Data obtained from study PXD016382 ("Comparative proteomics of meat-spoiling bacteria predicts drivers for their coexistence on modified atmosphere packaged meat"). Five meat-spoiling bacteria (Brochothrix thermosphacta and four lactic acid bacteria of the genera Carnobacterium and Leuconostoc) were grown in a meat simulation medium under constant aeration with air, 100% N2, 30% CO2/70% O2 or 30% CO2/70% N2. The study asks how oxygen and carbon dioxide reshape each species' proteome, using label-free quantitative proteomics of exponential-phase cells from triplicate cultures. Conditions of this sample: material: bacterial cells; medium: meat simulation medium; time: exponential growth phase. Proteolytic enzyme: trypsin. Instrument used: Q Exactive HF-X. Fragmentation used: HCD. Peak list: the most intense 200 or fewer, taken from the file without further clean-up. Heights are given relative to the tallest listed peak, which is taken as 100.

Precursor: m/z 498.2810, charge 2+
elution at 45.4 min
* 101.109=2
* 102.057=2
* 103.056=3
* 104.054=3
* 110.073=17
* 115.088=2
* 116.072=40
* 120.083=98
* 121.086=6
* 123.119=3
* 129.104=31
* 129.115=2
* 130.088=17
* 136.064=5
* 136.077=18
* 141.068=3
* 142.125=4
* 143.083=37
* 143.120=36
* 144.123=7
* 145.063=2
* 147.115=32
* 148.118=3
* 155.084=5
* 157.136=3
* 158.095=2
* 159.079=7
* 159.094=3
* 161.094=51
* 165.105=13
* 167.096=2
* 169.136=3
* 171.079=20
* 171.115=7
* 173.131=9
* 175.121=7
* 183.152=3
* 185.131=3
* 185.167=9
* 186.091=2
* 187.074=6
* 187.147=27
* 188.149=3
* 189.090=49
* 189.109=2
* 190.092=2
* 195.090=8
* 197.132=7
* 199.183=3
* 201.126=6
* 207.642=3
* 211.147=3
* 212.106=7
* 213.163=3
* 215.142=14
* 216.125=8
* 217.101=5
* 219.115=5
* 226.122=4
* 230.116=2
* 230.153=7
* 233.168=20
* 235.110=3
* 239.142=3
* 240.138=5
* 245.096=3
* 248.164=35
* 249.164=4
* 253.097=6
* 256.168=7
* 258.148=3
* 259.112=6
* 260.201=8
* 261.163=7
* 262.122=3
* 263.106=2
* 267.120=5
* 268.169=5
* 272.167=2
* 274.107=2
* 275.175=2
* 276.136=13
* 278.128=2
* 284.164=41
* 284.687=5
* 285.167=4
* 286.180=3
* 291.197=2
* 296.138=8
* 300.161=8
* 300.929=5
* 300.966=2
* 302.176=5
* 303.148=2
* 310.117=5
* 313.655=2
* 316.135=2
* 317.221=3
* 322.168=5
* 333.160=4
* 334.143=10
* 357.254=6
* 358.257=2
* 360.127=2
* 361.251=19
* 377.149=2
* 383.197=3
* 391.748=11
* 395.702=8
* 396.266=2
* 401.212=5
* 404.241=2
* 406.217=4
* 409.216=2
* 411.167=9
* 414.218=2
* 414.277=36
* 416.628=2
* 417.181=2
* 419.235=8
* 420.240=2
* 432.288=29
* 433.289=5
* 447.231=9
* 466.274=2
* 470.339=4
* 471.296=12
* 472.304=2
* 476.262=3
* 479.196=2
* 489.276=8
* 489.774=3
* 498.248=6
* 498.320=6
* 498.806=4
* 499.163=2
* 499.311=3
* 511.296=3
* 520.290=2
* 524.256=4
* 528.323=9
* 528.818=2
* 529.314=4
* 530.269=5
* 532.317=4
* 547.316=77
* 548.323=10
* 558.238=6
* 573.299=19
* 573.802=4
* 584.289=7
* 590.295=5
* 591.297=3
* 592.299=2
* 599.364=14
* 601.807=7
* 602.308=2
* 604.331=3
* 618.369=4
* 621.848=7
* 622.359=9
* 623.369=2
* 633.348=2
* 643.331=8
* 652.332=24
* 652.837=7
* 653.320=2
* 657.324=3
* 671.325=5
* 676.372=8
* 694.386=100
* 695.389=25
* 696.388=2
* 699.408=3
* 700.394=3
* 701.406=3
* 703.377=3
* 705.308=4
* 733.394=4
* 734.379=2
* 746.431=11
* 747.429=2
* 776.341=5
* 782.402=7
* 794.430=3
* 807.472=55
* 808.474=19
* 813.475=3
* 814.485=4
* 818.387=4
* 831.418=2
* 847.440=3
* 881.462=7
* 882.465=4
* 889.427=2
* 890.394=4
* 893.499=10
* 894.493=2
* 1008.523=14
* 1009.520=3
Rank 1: STLFN[+0.9840]AITK, confident, 99%
Mods: deamidation on N5
Elemental formula: C45H74N10O15
Calculated monoisotopic mass: 994.5335 Da
Error: +14.0 ppm
Share of listed intensity explained: 53%
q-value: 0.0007
Measured neutral mass: 994.547 Da
Residues whose order the peaks leave open: S1-T2
Peaks accounted for: y1+ at 147.12, y2+ at 248.16, y3+ at 361.25, y4+ at 432.29, y5+ at 547.32, y6+ at 694.39, y7+ at 807.47, y7++ at 404.24, b2+ at 189.09, b3+ at 302.18, y1-H2O+ at 129.10, y1-NH3+ at 130.09, y2-H2O+ at 230.15, y4-H2O+ at 414.28, y4-H2O++ at 207.64, y6-H2O+ at 676.37, b2-H2O+ at 171.08, b3-H2O+ at 284.16, a2+ at 161.09, prec-H2O++ at 489.28, internal AI-CO at 157.14, internal N[+0.9840]A-CO at 159.08, internal AI at 185.13, internal N[+0.9840]A at 187.07, internal TL-CO at 187.15, internal TL-H2O at 197.13, internal TL at 215.14, internal LF-CO at 233.17, internal FN[+0.9840]-CO at 235.11, internal LF at 261.16, internal FN[+0.9840] at 263.11, internal AIT-H2O at 268.17, internal AIT at 286.18, internal N[+0.9840]AI at 300.16, internal FN[+0.9840]A at 334.14, internal LFN[+0.9840]A at 447.23, immonium K at 101.11, immonium F at 120.08, immonium F isotope at 121.09, y1+ isotope at 148.12, internal TL-CO isotope at 188.15, b2+ isotope at 190.09, y2+ isotope at 249.16, b3-H2O+ isotope at 285.17, y4+ isotope at 433.29, prec-H2O++ isotope at 489.77, y5+ isotope at 548.32, y6+ isotope at 695.39, y6+ 2nd isotope at 696.39, y7+ isotope at 808.47